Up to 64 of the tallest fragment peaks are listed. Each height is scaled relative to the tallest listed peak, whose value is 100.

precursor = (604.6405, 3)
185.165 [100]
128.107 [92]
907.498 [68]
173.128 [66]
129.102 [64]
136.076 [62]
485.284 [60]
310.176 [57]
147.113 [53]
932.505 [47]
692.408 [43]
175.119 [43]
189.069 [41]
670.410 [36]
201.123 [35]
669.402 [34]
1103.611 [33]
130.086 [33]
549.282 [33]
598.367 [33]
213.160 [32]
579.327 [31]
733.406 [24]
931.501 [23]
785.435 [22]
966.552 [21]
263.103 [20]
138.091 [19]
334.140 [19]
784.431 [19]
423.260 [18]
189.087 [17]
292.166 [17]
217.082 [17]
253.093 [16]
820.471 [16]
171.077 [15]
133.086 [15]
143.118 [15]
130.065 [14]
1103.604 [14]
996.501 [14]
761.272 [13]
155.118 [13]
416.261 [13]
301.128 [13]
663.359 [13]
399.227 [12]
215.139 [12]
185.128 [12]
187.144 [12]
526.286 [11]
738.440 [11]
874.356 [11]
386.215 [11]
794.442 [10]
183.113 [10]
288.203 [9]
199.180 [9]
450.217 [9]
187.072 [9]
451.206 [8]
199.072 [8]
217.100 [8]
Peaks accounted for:
y1-H2O 129.102
y1-NH3 130.086
imm. Y 136.076
y1 147.113
a2 173.128
b2-H2O 183.113
b2 201.123
y2-H2O 292.166
y2 310.176
y3 423.260
y6 738.440
y8 966.552
y9 1103.611
Top hit: VTSEEYHDITTLLYK
Reliability: firm, 99%
Modifications: none
Error: +0.4 ppm
Explained intensity: 28%
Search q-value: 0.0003
From protein: DUF3219 domain-containing protein (BG04_5122, A0A0B6AI56)
Residues: 34-48
Protein's organism: Priestia megaterium
Measured neutral mass: 1810.900 Da
Likely co-fragmented peptide: MGLSQLYQLR, charge 2, m/z 604.83; its peaks: y1 175.119, b2 189.069, y2 288.203, y3 416.261, y4 579.327, y5 692.408, y6 820.471, y7 907.498

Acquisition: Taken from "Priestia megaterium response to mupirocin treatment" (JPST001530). Species sampled: Priestia megaterium NBRC 15308 = ATCC 14581. Conditions of this sample: strain: NBRC 15308 (ATCC 14581). The peptides come from proteins digested with trypsin. Acquired on Q Exactive.